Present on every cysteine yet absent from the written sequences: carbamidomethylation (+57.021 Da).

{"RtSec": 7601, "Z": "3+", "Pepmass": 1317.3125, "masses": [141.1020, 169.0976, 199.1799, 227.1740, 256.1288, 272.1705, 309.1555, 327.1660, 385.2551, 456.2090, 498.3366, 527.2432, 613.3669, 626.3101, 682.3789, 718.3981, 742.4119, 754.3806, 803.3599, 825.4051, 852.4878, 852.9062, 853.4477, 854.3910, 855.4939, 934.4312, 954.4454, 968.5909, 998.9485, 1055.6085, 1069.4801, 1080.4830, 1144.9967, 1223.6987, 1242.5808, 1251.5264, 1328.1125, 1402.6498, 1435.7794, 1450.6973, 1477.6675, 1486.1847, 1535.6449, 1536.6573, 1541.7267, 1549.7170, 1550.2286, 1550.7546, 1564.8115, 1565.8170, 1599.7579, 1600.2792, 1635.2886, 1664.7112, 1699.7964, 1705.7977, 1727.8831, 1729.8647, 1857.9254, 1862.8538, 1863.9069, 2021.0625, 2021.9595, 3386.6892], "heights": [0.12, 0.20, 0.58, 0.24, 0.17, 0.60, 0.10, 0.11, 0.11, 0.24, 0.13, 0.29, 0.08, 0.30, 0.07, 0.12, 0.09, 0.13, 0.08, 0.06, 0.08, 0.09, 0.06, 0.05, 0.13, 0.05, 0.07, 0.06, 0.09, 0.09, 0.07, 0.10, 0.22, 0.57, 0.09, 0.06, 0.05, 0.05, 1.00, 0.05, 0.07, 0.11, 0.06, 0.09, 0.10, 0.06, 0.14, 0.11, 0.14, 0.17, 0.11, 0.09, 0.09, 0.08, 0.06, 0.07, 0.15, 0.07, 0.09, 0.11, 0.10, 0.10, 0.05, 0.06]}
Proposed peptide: LIPASAEAVQAEDAEHAGAVYEYEPDPASILEDLIPR (fairly high)
Mods: none; Elemental formula: C175H269N43O61; Error: -2.8 ppm; Explained intensity: 63%; Backbone bonds with an ion: 15 of 36; From protein: ATP synthase gamma chain (atpG, Q1MAZ1); Protein positions: 193-229; Taxon: Rhizobium johnstonii; Observed mass: 3948.916 Da; Residues the ladder does not order: P3-E7, A8-V9, Q10-E22, P25-D26, P27-A28, P36-R37
What each peak is:
141.1020	PA-CO internal
169.0976	PA internal
199.1799	a2
227.1740	b2
256.1288	PAS internal
272.1705	y2
327.1660	PASA internal
385.2551	y3
456.2090	PASAE internal
498.3366	y4
527.2432	PASAEA internal
613.3669	y5
682.3789	b7
718.3981	y13^2+
742.4119	y6
852.4878	b9
855.4939	y7
968.5909	y8
1055.6085	y9
1223.6987	y11
1435.7794	y13
1549.7170	y28^2+
1550.2286	y28^2+ 13C
1564.8115	y14
1565.8170	y14 13C
1727.8831	y15

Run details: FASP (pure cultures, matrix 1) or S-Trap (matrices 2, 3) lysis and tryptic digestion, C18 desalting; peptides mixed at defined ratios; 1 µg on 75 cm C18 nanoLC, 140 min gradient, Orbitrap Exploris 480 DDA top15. Cleavage enzyme: trypsin. Instrument = Orbitrap Exploris 480; fragmentation = HCD.